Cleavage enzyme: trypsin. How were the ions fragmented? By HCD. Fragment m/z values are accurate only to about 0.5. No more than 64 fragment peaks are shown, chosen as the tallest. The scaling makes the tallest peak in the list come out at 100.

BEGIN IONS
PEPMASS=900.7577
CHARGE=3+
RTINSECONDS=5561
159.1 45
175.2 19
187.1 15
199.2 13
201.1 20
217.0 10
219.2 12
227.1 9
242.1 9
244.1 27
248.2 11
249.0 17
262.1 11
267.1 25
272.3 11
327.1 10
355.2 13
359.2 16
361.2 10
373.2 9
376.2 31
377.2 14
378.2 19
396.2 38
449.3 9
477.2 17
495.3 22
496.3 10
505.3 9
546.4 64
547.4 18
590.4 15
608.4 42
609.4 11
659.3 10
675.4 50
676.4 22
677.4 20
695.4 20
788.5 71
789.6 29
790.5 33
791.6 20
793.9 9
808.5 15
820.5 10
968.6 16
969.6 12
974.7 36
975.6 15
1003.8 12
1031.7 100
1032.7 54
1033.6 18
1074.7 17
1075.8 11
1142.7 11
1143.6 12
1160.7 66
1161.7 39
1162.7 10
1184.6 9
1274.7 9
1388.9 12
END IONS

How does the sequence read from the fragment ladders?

The precursor at m/z 900.7577 with charge 3+ has a neutral mass of 2699.251 Da.

y-ion series, C-terminus onward, starting at 19.018 (water plus a proton):
y1 175.2: +156.2 = R
y2 262.1: +86.9 = S
y3 376.2: +114.1 = N
y5 546.4: +170.2 = a gap that fits A + V, or G + L/I (order open)
y6 675.4: +129.0 = E
y7 788.5: +113.1 = L/I
y8 974.7: +186.2 = W
y9 1031.7: +57.0 = G
y10 1160.7: +129.0 = E
y12 1388.9: +228.2 = a gap that fits D + L/I, or E + V, or M + P, or N + N (order open)
MH+ - last y ion: 1311.4 = a gap (residues unknown)

Beginning at a proton (1.007), read the b ions from the N-terminus:
b2 267.1: +266.1 = a gap that fits E + H (order open)
b3 396.2: +129.1 = E
b4 495.3: +99.1 = V
b5 608.4: +113.1 = L/I
b6 695.4: +87.0 = S
b7 808.5: +113.1 = L/I
b8 968.6: +160.1 = C(+57.02)
b10 1184.6: +216.0 = a gap that fits D + T, or E + S (order open)

Between the cleavages of b 1184.6 and y 1388.9, by the precursor mass: 127.8 = K/Q

These singly charged ions give only part of the sequence: (266.1 Da)EVLSLC[+57.0215](216.0 Da)(K/Q)(228.2 Da)EGWLE(170.2 Da)NSR. Read L as L or I.

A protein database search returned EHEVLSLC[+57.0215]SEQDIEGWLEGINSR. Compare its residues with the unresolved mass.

- EH: calculated 266.102, observed 266.1
- SE: calculated 216.075, observed 216.0
- DI: calculated 228.111, observed 228.2
- GI: calculated 170.106, observed 170.2
Total: 2699.250 Da calculated, 2699.251 Da from the precursor.

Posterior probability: 99%
Fragment matches:
- y9, 1031.7
- y7, 788.5
- y10, 1160.7
- y5, 546.4
- y9 iso1, 1032.7
- y6, 675.4
- immonium W, 159.1
- b5, 608.4
- y10 iso1, 1161.7
- b3, 396.2
- y8, 974.7
- b7-H2O, 790.5
- y3, 376.2
- y7 iso1, 789.6
- b2, 267.1
- y6 iso1, 676.4
- b4, 495.3
- b7-H2O iso1, 791.6
- b6, 695.4
- b3-H2O, 378.2
- y1, 175.2
- y5 iso1, 547.4
- b4-H2O, 477.2
- b8, 968.6
- b7, 808.5
- y8 iso1, 975.6
- b5-H2O, 590.4
- y12, 1388.9
- b8 iso1, 969.6
- y17++, 1003.8
- y10-NH3, 1143.6
- y10-H2O, 1142.7
- b4++, 248.2
- b5 iso1, 609.4
- y2, 262.1
- b10, 1184.6